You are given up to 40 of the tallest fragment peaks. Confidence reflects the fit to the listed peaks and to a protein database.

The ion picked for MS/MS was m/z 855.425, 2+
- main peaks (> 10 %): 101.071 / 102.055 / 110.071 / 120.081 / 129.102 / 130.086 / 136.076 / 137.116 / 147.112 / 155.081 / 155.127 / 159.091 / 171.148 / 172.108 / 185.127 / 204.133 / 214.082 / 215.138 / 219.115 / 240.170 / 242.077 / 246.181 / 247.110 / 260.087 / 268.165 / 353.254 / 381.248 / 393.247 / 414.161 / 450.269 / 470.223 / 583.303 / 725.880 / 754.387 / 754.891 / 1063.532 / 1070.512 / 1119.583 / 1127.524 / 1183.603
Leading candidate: [Carbamidomethyl]-SDPGLLTNTM[Oxidation]DVFVK (45%); SD[Carbamidomethyl]PGLLTNTM[Oxidation]DVFVK (30%); something else (25%)
Positional isomers that this scan does not fully resolve.
Assigned peaks for the leading candidate:
m/z 120.081: F immonium
m/z 129.102: y1-H2O
m/z 130.086: y1-NH3
m/z 147.112: y1
m/z 242.077: b2-H2O
m/z 246.181: y2
m/z 260.087: b2
m/z 268.165: internal PGL
m/z 381.248: internal PGLL
m/z 393.247: y3
m/z 414.161: b4
m/z 583.303: y10-H2O²⁺
m/z 725.880: y13²⁺
m/z 754.387: y6
m/z 1070.512: y9
m/z 1183.603: y10

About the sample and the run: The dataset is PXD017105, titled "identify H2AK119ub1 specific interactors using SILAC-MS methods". The sample derives from Homo sapiens. Recorded for this sample: strain: HEK293T; material: nuclear extract pull-down; extract: mononucleosome pull-down, in-gel digest; bait: H2AK119ub1 mononucleosome and unmodified H2A mononucleosome mixed. Proteins were cut into peptides with trypsin. Acquisition: HCD on Q Exactive.